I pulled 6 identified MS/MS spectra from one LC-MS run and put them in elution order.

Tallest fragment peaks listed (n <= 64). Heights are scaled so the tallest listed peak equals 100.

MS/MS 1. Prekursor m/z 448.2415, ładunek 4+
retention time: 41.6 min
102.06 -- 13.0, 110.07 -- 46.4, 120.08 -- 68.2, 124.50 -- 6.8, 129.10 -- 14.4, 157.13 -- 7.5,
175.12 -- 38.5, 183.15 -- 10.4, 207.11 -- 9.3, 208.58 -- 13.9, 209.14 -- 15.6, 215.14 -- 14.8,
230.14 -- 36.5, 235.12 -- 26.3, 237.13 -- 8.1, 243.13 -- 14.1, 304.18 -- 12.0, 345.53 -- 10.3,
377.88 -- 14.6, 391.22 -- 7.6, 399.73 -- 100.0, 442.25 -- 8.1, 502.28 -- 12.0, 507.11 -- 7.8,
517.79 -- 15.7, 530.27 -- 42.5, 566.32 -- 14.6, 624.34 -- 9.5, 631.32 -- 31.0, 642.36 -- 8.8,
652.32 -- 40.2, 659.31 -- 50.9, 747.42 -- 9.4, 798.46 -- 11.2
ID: RFPEEPHVPLEQRR [99%]
PTMs: none
Molecular formula: C79H124N26O22
Mass error: -0.8 ppm
Explained intensity: 81%
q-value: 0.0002
Fragment annotation: y1 +R (175.12); y3 2+ +QR (230.14); y6 +PLE (798.46); y6 2+ (399.73); y8 2+ +HV (517.79); y8 3+ (345.53); y9 2+ +P (566.32); y9 3+ (377.88); b2 +RF (304.18); b4 +PE (530.27); b5 +E (659.31); y3-NH3 (442.25); y6-NH3 2+ (391.22); a5 (631.32); HV-CO internal (209.14); LE-CO internal (215.14); PH internal (235.12); HV internal (237.13); LE internal (243.13); PLEQR internal (624.34); immonium E (102.06); immonium H (110.07); immonium F (120.08)

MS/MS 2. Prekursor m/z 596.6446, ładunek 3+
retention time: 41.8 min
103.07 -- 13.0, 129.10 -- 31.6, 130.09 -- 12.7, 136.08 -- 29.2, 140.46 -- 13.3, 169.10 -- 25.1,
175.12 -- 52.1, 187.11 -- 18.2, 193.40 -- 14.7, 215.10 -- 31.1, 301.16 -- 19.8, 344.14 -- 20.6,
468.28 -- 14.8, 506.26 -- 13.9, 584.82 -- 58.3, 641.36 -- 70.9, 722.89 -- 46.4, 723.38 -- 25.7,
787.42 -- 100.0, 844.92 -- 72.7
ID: VDEYLAWQHTTLRR [90%]
PTMs: none
Molecular formula: C80H122N24O23
Mass error: +0.3 ppm
Explained intensity: 73%
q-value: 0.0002
Fragment annotation: y1 +R (175.12); y9 2+ (584.82); y10 2+ +L (641.36); y11 2+ +Y (722.89); y12 2+ +E (787.42); y13 2+ +D (844.92); b2 +VD (215.10); b3 +E (344.14); a2 (187.11); immonium Y (136.08)

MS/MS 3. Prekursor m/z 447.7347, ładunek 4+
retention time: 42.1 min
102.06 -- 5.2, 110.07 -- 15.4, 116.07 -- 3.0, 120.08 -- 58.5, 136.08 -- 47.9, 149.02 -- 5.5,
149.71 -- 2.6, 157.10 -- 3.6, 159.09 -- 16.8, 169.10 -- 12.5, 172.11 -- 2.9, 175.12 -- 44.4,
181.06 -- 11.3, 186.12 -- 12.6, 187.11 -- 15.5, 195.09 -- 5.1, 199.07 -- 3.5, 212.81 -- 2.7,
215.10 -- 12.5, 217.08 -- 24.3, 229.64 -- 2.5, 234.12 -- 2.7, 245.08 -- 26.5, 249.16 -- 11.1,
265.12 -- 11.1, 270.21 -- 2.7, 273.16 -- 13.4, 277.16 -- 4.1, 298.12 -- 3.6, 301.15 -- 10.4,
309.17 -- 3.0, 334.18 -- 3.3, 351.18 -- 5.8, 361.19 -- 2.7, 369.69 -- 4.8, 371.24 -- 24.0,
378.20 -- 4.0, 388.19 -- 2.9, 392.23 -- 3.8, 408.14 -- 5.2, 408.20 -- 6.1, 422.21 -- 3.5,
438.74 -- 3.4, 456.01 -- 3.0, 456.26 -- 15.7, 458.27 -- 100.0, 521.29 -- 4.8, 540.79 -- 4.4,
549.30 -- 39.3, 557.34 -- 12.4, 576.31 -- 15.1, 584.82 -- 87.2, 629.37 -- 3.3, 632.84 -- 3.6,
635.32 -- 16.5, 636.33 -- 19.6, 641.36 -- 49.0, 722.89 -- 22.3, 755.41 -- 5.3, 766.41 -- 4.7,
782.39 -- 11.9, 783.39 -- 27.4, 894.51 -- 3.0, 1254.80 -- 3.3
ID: VDEYLAWQHTTLRR [99%]
PTMs: none
Molecular formula: C80H122N24O23
Mass error: -1.0 ppm
Explained intensity: 51%
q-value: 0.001
Fragment annotation: y1 +R (175.12); y6 2+ (392.23); y7 2+ +Q (456.26); y8 2+ +W (549.30); y9 2+ +A (584.82); y10 2+ +L (641.36); y11 2+ +Y (722.89); b2 +VD (215.10); y5-NH3 (629.37); y8-NH3 2+ (540.79); y9-NH3 2+ (576.31); a2 (187.11); DE-CO internal (217.08); DE internal (245.08); YL-CO internal (249.16); YL internal (277.16); DEY internal (408.14); immonium E (102.06); immonium H (110.07); immonium Y (136.08); immonium W (159.09)
Probably mixed in: NVHGINFVSPVR/3 at m/z 446.91, with b3 (351.18); y3 (371.24); b4 (408.20); y4 (458.27); b5 (521.29); y5 (557.34); b6 (635.32); b7 (782.39)

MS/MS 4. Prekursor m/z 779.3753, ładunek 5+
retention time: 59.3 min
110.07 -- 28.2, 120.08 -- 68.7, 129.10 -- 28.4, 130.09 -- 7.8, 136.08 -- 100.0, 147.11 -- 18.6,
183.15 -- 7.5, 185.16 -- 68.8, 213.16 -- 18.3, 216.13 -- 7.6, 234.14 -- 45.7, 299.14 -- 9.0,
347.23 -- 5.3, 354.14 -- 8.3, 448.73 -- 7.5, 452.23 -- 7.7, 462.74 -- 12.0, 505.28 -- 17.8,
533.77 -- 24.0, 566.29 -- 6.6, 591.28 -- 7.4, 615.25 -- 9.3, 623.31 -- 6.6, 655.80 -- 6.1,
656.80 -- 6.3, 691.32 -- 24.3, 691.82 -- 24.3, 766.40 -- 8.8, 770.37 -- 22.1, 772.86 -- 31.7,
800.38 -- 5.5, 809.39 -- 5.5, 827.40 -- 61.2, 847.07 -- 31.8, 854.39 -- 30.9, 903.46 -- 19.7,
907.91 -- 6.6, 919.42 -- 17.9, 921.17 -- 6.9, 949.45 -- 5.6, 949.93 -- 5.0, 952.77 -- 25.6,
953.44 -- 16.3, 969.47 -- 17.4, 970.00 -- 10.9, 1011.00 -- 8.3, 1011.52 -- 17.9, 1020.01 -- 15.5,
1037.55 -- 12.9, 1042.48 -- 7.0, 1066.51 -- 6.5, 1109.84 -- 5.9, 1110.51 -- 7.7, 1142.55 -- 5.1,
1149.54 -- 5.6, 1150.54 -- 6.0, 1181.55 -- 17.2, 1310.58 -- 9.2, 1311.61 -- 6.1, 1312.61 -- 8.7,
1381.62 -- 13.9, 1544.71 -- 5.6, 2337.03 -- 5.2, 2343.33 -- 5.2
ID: VLSEHGFGPITTDIREGQTFYYAEDYHQQYLSK [99%]
PTMs: none
Molecular formula: C177H254N44O56
Mass error: +0.5 ppm
Explained intensity: 84%
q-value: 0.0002
Fragment annotation: y1 +K (147.11); y2 +S (234.14); y3 +L (347.23); y6 +QQY (766.40); y7 +H (903.46); y7 2+ (452.23); y8 2+ +Y (533.77); y9 +D (1181.55); y9 2+ (591.28); y10 +E (1310.58); y10 2+ (655.80); y11 +A (1381.62); y11 2+ (691.32); y12 +Y (1544.71); y12 2+ (772.86); y13 2+ +Y (854.39); y16 2+ +QTF (1042.48); y19 3+ +REG (809.39); y20 3+ +I (847.07); y23 3+ +TTD (952.77); y28 3+ (1109.84); b2 +VL (213.16); b5 +SEH (566.29); b6 +G (623.31); b7 +F (770.37); b8 +G (827.40); b9 2+ +P (462.74); b10 +I (1037.55); b18 2+ (969.47); b19 2+ +T (1020.01); y1-H2O (129.10); y1-NH3 (130.09); y2-H2O (216.13); y14-NH3 2+ (919.42); b19-H2O 2+ (1011.00); b19-NH3 2+ (1011.52); a2 (185.16); SEH internal (354.14); immonium H (110.07); immonium F (120.08); immonium Y (136.08); y11 2+ isotope (691.82)

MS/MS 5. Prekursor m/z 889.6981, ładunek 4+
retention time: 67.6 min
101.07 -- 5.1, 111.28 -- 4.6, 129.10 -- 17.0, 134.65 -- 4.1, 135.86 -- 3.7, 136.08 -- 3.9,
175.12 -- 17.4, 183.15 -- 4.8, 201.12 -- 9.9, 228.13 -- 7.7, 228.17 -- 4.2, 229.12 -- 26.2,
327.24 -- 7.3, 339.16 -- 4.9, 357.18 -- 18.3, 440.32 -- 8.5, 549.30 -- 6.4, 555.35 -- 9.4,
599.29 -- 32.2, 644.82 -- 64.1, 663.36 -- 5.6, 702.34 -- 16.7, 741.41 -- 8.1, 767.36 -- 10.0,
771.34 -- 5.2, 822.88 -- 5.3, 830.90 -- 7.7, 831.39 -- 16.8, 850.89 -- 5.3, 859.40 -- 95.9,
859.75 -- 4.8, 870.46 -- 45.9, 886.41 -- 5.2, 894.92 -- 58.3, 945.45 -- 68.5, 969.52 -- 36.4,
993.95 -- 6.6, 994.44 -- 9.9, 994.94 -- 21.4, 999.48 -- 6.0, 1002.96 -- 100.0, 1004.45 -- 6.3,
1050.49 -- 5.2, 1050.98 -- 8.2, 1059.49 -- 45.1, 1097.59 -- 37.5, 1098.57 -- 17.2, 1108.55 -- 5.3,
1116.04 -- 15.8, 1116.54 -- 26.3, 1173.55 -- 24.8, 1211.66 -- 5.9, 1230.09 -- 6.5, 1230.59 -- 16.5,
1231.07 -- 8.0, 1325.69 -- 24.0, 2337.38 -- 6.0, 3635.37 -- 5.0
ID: KVVLDGEEVQIDILDTAGQEDYAAIRDNYFR [99%]
PTMs: none
Molecular formula: C156H243N41O54
Mass error: +2.9 ppm
Explained intensity: 88%
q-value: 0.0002
Fragment annotation: y1 +R (175.12); y4 +NYF (599.29); y10 2+ (644.82); y11 2+ +D (702.34); y13 2+ +QE (830.90); y14 2+ +G (859.40); y15 2+ +A (894.92); y16 2+ +T (945.45); y17 2+ +D (1002.96); y18 2+ +L (1059.49); y19 2+ +I (1116.04); y20 2+ +D (1173.55); y21 2+ +I (1230.09); b2 +KV (228.17); b3 +V (327.24); b4 +L (440.32); b5 +D (555.35); b7 +GE (741.41); b8 +E (870.46); b9 +V (969.52); b10 +Q (1097.59); b10 2+ (549.30); b12 +ID (1325.69); b12 2+ (663.36); y9-NH3 (1108.55); y14-NH3 2+ (850.89); y15-NH3 2+ (886.41); y17-H2O 2+ (993.95); y17-NH3 2+ (994.44); y18-H2O 2+ (1050.49); y18-NH3 2+ (1050.98); LD-CO internal (201.12); VQ internal (228.13); LD internal (229.12); EVQ-H2O internal (339.16); EVQ internal (357.18); immonium Q (101.07); immonium Y (136.08); y17-NH3 2+ isotope (994.94); y19 2+ isotope (1116.54); y21 2+ isotope (1230.59)

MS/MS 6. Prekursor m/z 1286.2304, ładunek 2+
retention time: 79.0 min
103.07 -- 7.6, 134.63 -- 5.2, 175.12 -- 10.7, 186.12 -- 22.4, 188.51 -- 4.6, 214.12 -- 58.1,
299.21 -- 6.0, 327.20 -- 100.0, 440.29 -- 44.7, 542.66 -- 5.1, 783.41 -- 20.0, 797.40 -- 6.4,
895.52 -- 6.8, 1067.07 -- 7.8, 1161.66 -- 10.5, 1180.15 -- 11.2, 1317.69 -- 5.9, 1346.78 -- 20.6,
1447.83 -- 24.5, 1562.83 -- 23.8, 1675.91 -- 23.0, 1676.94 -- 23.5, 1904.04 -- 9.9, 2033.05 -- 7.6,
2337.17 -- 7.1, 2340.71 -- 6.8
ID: NVLIVEDIIDTGKTMQTLLSLVR [90%]
PTMs: none
Molecular formula: C113H199N29O36S
Mass error: +4.2 ppm
Explained intensity: 73%
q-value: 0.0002
Fragment annotation: y1 +R (175.12); y10 (1161.66); y12 +GK (1346.78); y13 +T (1447.83); y14 +D (1562.83); y17 +DII (1904.04); b2 +NV (214.12); b3 +L (327.20); b4 +I (440.29); b7 +VED (783.41); a2 (186.12); a3 (299.21)

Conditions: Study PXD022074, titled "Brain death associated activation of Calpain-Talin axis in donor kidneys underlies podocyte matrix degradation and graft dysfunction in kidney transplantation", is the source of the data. Sample: Homo sapiens. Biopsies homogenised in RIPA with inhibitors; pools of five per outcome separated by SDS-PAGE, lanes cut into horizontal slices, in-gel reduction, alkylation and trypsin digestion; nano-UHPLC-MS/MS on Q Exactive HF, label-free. Experimental condition: run type: fraction series; material: kidney cortex biopsy, pooled; fraction: gel slice 19. Digest: trypsin. The data come from Q Exactive HF.